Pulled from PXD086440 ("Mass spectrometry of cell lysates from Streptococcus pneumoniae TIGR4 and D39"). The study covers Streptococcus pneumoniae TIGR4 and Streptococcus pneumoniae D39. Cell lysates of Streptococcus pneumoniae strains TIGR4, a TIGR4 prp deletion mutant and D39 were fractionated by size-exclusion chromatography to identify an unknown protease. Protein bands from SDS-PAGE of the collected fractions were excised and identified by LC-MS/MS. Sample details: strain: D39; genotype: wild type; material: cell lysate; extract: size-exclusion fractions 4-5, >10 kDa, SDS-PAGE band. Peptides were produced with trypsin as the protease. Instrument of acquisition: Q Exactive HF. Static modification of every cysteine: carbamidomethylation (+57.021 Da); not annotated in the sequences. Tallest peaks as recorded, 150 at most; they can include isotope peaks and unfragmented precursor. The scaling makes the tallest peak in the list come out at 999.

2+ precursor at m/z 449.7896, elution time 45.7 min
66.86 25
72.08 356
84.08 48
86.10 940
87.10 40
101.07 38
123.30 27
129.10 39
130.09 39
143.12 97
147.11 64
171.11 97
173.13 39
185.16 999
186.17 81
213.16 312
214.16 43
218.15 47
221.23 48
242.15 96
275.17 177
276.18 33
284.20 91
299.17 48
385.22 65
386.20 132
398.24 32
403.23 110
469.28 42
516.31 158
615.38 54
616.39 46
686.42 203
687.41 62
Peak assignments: y1 147.11 | y2 218.15 | y3 275.17 | y4 403.23 | y6 615.38 | y7 686.42 | b2 213.16 | b3 284.20 | y1-H2O 129.10 | y1-NH3 130.09 | y4-H2O 385.22 | y4-NH3 386.20 | a2 185.16 | int VA-CO 143.12 | int VA 171.11 | int IQ 242.15 | int IQG 299.17 | int VIQG 398.24 | Imm-V 72.08 | Imm-K-NH3 84.08 | Imm-L/I 86.10 | Imm-Q 101.07 | Imm-L/I isotope 87.10 | a2 isotope 186.17 | b2 isotope 214.16 | y3 isotope 276.18
Sequence: LVAVIQGAK
Confidence: 0.99
Modified residues: none; Monoisotopic mass: 897.5648 Da; Explained intensity: 91%; Backbone bonds with an ion: 6 of 8; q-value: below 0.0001; From protein: Alanine--tRNA ligase (alaS, Q04JW5); Residues: 237-245